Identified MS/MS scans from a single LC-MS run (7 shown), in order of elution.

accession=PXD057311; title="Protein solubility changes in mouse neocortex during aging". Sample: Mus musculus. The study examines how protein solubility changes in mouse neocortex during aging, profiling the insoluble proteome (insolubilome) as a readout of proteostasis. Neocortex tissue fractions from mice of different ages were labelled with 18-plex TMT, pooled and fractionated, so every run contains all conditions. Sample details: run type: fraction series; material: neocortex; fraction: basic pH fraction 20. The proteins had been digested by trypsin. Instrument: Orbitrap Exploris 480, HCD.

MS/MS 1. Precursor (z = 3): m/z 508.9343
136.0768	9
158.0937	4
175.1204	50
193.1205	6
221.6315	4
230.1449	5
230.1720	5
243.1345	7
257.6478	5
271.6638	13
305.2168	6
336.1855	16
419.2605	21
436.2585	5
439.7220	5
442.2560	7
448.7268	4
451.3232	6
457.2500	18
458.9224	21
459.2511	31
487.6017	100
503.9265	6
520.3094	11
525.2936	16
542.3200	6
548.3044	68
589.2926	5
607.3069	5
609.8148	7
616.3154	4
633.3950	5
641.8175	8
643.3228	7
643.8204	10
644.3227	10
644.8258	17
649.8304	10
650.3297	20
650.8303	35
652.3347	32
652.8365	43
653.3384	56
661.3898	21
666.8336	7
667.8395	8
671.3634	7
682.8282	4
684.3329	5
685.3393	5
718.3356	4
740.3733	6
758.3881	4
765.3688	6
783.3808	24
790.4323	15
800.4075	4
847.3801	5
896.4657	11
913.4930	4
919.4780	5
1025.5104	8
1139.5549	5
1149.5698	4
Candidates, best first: {"(tmtpro)-NELEEM(ox)QRR": "firm, 99%"}
Fragment ions: 175.1204: y1, 230.1449: y3(2+), 419.2605: b1, 548.3044: b2, 661.3898: b3, 790.4323: b4, 919.4780: b5, 158.0937: y1-NH3, 442.2560: y3-NH3, 221.6315: y3-NH3(2+), 542.3200: y4-CH4SO, 589.2926: y4-NH3, 671.3634: y5-CH4SO, 718.3356: y5-NH3, 800.4075: y6-CH4SO, 847.3801: y6-NH3, 913.4930: y7-CH4SO, 666.8336: b8-H2O(2+), 520.3094: a2, 633.3950: a3, 487.6017: prec-CH4SO(3+), 305.2168: tag ion

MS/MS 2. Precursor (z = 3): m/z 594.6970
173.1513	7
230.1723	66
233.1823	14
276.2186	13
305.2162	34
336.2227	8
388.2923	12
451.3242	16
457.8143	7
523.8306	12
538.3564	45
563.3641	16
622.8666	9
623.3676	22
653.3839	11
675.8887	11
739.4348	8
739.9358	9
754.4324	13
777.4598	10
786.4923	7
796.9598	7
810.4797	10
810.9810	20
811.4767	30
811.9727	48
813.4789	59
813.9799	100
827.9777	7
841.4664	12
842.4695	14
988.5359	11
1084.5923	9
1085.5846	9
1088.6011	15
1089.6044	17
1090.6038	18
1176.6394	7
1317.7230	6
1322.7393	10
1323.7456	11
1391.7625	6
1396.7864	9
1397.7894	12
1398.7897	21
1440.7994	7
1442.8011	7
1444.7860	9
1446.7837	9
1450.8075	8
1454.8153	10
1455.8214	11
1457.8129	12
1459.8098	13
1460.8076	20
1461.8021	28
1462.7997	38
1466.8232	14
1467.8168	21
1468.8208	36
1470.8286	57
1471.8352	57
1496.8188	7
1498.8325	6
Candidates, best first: {"(tmtpro)-GK(tmtpro)FSTDSK(tmtpro)": "good, 90%"}
Fragment ions: 451.3242: y1, 538.3564: y2, 653.3839: y3, 754.4324: y4, 841.4664: y5, 988.5359: y6, 622.8666: b6(2+), 305.2162: tag ion

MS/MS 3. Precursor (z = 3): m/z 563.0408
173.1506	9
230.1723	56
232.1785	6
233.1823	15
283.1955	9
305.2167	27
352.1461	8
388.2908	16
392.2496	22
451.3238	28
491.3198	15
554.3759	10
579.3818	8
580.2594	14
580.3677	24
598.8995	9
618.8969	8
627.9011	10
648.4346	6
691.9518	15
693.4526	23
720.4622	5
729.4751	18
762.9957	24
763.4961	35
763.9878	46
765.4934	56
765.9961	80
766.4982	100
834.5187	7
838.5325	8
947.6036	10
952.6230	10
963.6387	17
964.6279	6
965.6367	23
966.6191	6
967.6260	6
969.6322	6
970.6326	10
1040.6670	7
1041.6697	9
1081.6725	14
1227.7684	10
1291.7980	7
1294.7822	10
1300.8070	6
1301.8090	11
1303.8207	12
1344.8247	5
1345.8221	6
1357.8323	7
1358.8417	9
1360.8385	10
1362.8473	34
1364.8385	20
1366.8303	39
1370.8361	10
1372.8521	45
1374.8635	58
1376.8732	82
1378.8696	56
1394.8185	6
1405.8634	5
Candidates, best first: {"(tmtpro)-SVAK(tmtpro)LEK(tmtpro)": "good, 90%"}
Fragment ions: 451.3238: y1, 580.3677: y2, 693.4526: y3, 598.8995: y5(2+), 648.4346: y6(2+), 392.2496: b1, 491.3198: b2, 554.3759: b5(2+), 618.8969: b6(2+), 305.2167: tag ion

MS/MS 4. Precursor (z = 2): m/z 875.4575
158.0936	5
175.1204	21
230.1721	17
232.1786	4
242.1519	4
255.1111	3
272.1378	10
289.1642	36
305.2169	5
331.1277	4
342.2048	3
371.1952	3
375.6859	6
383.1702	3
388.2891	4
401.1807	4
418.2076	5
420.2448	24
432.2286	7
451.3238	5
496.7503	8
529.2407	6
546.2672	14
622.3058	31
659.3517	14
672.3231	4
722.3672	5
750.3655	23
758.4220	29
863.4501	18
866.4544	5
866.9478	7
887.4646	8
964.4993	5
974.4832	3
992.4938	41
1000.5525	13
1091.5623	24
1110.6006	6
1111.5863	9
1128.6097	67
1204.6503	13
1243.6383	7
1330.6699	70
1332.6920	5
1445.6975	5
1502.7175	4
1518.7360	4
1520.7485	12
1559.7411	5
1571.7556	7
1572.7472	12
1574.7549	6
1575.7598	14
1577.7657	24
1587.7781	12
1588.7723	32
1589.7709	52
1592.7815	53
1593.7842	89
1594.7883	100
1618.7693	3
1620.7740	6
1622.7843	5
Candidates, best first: {"(tmtpro)-DSDQLEVIQENR": "firm, 99%"}
Fragment ions: 175.1204: y1, 289.1642: y2, 418.2076: y3, 546.2672: y4, 659.3517: y5, 758.4220: y6, 887.4646: y7, 1000.5525: y8, 1128.6097: y9, 1243.6383: y10, 1330.6699: y11, 420.2448: b1, 622.3058: b3, 750.3655: b4, 863.4501: b5, 992.4938: b6, 1091.5623: b7, 1204.6503: b8, 158.0936: y1-NH3, 272.1378: y2-NH3, 401.1807: y3-NH3, 529.2407: y4-NH3, 1110.6006: y9-H2O, 1111.5863: y9-NH3, 974.4832: b6-H2O, 722.3672: a4, 964.4993: a6, 866.4544: prec-H2O(2+), 866.9478: prec-NH3(2+), 242.1519: int QL, 331.1277: int SDQ, 342.2048: int LEV, 371.1952: int QLE, 305.2169: tag ion

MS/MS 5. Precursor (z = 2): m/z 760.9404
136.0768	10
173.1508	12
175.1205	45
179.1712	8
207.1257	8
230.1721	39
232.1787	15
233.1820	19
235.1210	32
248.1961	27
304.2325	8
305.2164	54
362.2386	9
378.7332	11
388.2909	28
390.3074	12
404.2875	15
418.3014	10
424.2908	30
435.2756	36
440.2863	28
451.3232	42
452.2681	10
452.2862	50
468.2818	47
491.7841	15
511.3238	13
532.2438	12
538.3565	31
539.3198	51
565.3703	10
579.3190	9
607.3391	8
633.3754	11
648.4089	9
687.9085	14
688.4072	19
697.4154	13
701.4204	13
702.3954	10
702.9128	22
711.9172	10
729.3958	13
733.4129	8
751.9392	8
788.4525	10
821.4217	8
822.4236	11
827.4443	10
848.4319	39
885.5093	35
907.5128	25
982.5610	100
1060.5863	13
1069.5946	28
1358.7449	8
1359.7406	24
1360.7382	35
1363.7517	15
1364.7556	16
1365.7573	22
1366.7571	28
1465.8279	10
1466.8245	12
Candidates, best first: {"(tmtpro)-FSPPSYSK(tmtpro)": "firm, 99%"}
Fragment ions: 451.3232: y1, 538.3565: y2, 701.4204: y3, 788.4525: y4, 885.5093: y5, 982.5610: y6, 491.7841: y6(2+), 1069.5946: y7, 452.2862: b1, 539.3198: b2, 424.2908: a1, 511.3238: a2, 751.9392: prec-H2O(2+), 532.2438: int PPSYS, 136.0768: Imm-Y, 305.2164: tag ion
Probably co-isolated: (tmtpro)-YPHLGQK(tmtpro)PGGSDFLR (3+), giving 175.1205: y1, 435.2756: y3, 702.3954: b3, 848.4319: y8, 1465.8279: y11

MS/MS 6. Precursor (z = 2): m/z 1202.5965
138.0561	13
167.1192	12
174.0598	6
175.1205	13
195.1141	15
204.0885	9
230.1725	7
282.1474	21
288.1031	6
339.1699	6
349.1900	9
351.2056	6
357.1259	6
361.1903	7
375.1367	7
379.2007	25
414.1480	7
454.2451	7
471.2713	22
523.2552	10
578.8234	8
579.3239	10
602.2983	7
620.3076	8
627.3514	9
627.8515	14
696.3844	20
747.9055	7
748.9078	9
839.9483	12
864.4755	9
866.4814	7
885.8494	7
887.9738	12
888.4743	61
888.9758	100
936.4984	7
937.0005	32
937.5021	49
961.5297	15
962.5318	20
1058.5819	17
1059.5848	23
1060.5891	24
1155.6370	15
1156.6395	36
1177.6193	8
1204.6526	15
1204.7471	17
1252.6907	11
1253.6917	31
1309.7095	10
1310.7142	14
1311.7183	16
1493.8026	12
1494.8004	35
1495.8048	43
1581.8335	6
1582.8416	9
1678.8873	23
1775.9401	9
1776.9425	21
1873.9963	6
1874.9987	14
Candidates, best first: {"(ac)-MNSGTPPPSPSGPPPPPAPQPQAR": "firm, 99%"}
Fragment ions: 175.1205: y1, 471.2713: y4, 696.3844: y6, 864.4755: y8, 961.5297: y9, 1058.5819: y10, 1155.6370: y11, 1252.6907: y12, 1309.7095: y13, 1493.8026: y15, 887.9738: y18(2+), 936.4984: y19(2+), 174.0598: b1, 288.1031: b2, 375.1367: b3, 454.2451: y4-NH3, 357.1259: b3-H2O, 414.1480: b4-H2O, 1310.7142: y13 M+1, 1311.7183: y13 M+2

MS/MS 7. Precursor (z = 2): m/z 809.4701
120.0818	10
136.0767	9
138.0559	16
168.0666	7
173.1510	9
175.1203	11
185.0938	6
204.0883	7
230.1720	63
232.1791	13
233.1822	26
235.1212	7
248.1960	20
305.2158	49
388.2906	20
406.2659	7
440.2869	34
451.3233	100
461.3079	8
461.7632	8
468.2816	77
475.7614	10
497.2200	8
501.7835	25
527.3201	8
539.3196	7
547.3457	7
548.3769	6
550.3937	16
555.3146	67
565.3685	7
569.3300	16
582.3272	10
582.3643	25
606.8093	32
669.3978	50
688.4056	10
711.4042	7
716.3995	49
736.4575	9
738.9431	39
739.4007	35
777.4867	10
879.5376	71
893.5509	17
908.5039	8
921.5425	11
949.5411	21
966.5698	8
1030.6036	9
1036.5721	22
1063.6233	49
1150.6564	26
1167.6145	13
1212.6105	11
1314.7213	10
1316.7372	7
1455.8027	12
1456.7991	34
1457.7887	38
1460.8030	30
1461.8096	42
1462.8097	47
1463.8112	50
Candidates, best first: {"(tmtpro)-YSPSPLSMK(tmtpro)": "firm, 99%"}
Fragment ions: 451.3233: y1, 582.3643: y2, 669.3978: y3, 879.5376: y5, 966.5698: y6, 1063.6233: y7, 1150.6564: y8, 468.2816: b1, 555.3146: b2, 739.4007: b4, 949.5411: b6, 1036.5721: b7, 1167.6145: b8, 440.2869: a1, 527.3201: a2, 711.4042: a4, 921.5425: a6, 185.0938: int SP, 136.0767: Imm-Y, 305.2158: tag ion
Probably co-isolated: (tmtpro)-TYFPHFDVSHGSAQVK(tmtpro) (3+), giving 550.3937: y2, 569.3300: b2, 716.3995: b3, 893.5509: y6, 1030.6036: y7, 1212.6105: b7